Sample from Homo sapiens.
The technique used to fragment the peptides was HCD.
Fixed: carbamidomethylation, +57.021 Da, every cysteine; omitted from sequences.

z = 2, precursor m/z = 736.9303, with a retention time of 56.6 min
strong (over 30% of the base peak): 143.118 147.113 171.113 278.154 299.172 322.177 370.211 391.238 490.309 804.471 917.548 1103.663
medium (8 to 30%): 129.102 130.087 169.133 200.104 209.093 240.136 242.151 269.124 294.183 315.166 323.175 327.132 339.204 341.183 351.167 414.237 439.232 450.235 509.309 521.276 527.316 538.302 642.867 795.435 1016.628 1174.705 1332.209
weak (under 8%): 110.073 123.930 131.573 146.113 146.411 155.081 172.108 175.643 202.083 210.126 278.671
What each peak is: y1-H2O 129.102, y1-NH3 130.087, a2 143.118, y1 147.113, b2 171.113, internal-QA-CO 172.108, internal-QA 200.104, internal-SN 202.083, internal-LQ 242.151, y2 278.154, b3 299.172, internal-ISN 315.166, b4 370.211, y3 391.238, internal-VISN 414.237, b5-H2O 439.232, y4 490.309, b6-H2O 538.302, y12-H2O^2 642.867, y7 804.471, y8 917.548, y9 1016.628, y10 1103.663, y11 1174.705
Shortlist: {"GLQASVISNIVLMK": 0.99}
Modified residues: none
Formula: C65H117N17O19S
Calculated mass: 1471.8432 Da
Precursor mass error: +1.9 ppm
Explained intensity: 75%
Bond coverage: 10 of 13
Species: Homo sapiens
Stretches of unproven order: G1-L2, S8-I10